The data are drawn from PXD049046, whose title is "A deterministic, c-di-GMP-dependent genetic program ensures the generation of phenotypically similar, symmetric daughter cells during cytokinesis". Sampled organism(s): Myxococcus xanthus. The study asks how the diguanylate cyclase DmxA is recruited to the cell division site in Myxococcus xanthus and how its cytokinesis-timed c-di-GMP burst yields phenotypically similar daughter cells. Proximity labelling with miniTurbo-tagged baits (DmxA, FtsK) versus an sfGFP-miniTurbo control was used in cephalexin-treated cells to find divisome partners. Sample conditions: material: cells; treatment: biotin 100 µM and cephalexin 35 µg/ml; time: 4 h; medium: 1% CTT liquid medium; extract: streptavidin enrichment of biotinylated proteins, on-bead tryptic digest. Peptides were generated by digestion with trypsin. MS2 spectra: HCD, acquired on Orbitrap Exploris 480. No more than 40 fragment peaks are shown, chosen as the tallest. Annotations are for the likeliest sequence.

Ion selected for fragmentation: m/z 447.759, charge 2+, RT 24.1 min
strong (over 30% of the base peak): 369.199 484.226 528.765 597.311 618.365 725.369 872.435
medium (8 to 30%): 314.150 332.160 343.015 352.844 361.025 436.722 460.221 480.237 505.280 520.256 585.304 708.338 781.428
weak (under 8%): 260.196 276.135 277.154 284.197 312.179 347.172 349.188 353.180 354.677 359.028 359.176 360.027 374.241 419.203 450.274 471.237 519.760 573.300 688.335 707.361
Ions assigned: 260.196 -> y2; 277.154 -> b2; 374.241 -> y3; 505.280 -> y4; 618.365 -> y5; 781.428 -> y6
Possible sequences:
1. IYLMNLK, 90%
PTMs: none | Formula: C42H71N9O10S | Matched intensity: 12% | Bond coverage: 5 of 6 | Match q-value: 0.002 | Observed mass: 893.503 Da | Order not fixed by the main ion series: L6-K7
Apparently also in the isolation window: VALPSFQLDGHR/3 at m/z 447.24, with 284.197 -> b3; 312.179 -> y2; 369.199 -> y3; 484.226 -> y4; 597.311 -> y5; 725.369 -> y6; 872.435 -> y7